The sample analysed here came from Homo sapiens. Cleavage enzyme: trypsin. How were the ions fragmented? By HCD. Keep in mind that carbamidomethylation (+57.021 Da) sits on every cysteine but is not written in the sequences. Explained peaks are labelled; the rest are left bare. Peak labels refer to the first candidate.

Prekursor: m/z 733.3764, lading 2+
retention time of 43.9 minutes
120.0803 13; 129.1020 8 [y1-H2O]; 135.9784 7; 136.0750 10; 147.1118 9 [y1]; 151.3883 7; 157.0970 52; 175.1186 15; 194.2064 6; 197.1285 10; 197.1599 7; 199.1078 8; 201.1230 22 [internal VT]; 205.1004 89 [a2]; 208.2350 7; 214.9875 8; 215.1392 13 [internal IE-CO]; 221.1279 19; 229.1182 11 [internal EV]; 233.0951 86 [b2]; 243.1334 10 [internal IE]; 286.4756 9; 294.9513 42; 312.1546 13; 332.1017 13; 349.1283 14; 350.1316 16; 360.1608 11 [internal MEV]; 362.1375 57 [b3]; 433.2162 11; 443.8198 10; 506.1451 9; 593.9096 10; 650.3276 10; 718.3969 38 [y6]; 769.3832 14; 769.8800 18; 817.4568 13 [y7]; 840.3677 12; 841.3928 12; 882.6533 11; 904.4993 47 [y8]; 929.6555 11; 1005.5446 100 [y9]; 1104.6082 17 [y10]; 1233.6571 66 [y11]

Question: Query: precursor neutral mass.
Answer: Neutral mass = 2 × (m/z − 1.00728) = 1464.738 Da.

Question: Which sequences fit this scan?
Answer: TMEVTSVSIELEK (0.99)

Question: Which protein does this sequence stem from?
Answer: E3 ubiquitin-protein ligase TRIM39 (TRIM39, Q9HCM9), residues 304 to 316.

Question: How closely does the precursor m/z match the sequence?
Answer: A theoretical m/z of 733.3764 puts the error at +0.1 ppm.

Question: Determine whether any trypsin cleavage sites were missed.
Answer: None present.

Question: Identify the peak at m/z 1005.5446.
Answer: m/z 1005.5446: y9, the last 9 residues (TSVSIELEK), charge 1+.